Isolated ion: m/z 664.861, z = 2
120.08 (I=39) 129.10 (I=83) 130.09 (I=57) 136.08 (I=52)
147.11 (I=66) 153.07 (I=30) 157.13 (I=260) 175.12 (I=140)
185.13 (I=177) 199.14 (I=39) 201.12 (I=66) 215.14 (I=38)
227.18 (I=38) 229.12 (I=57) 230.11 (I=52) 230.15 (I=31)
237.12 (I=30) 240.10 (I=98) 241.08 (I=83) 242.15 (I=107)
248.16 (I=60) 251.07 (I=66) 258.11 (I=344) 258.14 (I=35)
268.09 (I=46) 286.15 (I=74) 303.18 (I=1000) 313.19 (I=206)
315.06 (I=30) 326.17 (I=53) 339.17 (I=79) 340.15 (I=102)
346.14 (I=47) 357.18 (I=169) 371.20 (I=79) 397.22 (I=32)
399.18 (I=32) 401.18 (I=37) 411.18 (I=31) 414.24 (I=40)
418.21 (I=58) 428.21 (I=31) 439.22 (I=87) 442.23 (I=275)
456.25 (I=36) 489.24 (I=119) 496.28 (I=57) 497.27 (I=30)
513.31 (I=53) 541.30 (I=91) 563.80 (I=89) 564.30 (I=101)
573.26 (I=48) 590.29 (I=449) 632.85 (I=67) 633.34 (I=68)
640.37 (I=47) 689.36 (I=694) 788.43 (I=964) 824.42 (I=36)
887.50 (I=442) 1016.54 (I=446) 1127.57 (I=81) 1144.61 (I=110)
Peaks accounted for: 175.12 (y1), 303.18 (y2), 418.21 (y3), 489.24 (y4), 590.29 (y5), 689.36 (y6), 788.43 (y7), 887.50 (y8), 1016.54 (y9), 1144.61 (y10), 185.13 (b2), 313.19 (b3), 442.23 (b4), 541.30 (b5), 640.37 (b6), 286.15 (y2-NH3), 401.18 (y3-NH3), 573.26 (y5-NH3), 1127.57 (y10-NH3), 563.80 (y10-H2O++), 157.13 (a2), 414.24 (a4), 513.31 (a5), 199.14 (VV internal), 201.12 (VT internal), 229.12 (EV internal), 230.11 (QE-CO internal), 240.10 (QE-H2O internal), 242.15 (LQ internal), 258.11 (QE internal), 339.17 (QEV-H2O internal), 357.18 (QEV internal), 371.20 (LQE internal), 456.25 (QEVV internal), 564.30 (y10-H2O++ isotope)
Peptide candidates:
1) ALQEVVVTADQR | 99%
Modifications: none
Elemental formula: C56H97N17O20
Monoisotopic mass: 1327.7096 Da
Share of listed intensity explained: 83%
Backbone bonds with an ion: 10 of 11
Source protein: GH01576p (msk, Q86NK4)
Location: 1008-1019
Taxon: Drosophila melanogaster
Neutral mass: 1327.707 Da
Order not shown by the fragments: A1-L2

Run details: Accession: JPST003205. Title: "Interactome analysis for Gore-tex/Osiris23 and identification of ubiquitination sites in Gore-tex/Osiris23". Derived from Drosophila melanogaster. Recorded for this sample: strain: Schneider 2 (S2) cells; material: cultured cells; medium: Sf-900II serum-free medium. Proteins were proteolysed with trypsin.